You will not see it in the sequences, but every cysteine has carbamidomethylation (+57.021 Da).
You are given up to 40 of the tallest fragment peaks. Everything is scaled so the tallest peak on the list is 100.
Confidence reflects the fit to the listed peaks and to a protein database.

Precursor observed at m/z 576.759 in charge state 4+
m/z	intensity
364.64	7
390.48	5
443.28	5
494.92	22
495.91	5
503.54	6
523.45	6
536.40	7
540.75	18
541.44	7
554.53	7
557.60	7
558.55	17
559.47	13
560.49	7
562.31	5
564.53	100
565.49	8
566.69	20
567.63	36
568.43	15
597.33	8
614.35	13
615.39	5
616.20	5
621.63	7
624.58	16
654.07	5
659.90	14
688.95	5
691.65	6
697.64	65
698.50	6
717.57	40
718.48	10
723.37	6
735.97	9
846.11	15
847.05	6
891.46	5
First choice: VDLDGNPCGELEEQHVEHAR, probability 0.99
Theoretical neutral mass: 2303.0237 Da | Intensity explained: 58% | Neutral mass: 2303.007 Da | Residues whose order the peaks leave open: G5-N6, P7-C8, E12-R20
What each peak is:
- 567.63: y9^2
- 624.58: y10^2
- 688.95: y11^2
- 717.57: y12^2
- 846.11: y14^2
- 564.53: y14^3
- 659.90: y17^3
- 697.64: y18^3
- 735.97: y19^3
- 443.28: b4
- 614.35: b6
- 597.33: b6-NH3
- 615.39: b6 13C

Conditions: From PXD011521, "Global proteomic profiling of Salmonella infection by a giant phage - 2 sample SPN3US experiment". Digestion: trypsin. The instrument used was LTQ Orbitrap Velos. The fragment scans are low resolution (about ±0.5 m/z).